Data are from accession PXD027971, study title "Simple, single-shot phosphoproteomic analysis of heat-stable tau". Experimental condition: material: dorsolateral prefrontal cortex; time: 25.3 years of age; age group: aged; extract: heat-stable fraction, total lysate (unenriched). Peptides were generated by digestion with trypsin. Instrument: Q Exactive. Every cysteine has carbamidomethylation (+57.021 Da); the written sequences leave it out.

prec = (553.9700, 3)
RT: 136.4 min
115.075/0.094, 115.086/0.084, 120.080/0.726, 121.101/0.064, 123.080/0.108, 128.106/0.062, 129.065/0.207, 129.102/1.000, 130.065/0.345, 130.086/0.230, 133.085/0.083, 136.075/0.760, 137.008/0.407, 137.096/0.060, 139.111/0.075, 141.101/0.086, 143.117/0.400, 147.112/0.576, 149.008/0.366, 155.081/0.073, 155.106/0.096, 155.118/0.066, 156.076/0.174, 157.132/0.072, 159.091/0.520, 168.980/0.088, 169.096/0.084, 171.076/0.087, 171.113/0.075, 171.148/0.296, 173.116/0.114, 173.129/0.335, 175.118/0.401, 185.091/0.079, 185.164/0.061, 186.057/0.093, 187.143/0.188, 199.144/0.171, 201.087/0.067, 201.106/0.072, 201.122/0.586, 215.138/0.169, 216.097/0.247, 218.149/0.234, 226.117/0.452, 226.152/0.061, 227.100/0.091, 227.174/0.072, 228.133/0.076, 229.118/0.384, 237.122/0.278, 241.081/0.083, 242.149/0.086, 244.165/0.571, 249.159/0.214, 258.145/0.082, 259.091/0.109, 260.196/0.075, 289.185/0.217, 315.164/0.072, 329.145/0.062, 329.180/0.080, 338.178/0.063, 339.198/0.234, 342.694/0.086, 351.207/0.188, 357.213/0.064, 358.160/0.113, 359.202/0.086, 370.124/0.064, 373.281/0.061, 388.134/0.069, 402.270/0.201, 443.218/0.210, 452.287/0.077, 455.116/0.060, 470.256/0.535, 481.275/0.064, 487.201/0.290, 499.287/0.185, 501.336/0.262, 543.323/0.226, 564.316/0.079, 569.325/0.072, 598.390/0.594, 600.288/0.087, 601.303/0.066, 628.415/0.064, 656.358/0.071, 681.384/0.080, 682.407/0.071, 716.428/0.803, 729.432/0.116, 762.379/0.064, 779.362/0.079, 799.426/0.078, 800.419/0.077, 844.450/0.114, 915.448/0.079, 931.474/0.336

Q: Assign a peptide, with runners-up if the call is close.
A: KKSQAWSDMPQIIK
Match confidence: 99%

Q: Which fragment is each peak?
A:
  129.10 b2(2+)
  130.09 y1-NH3
  147.11 y1
  159.09 W immonium
  187.14 y3(2+)
  228.13 b4-NH3(2+)
  260.20 y2
  373.28 y3
  452.29 internal PQII
  501.34 y4
  543.32 b5
  598.39 y5
  729.43 y6
  844.45 y7
Another precursor seems to contribute: VEEEIQTLSQVLAAK [z=3] - y2 218.15, b2 229.12, y3 289.19, b3 358.16, y4 402.27, b4 487.20, b5 600.29, y7 716.43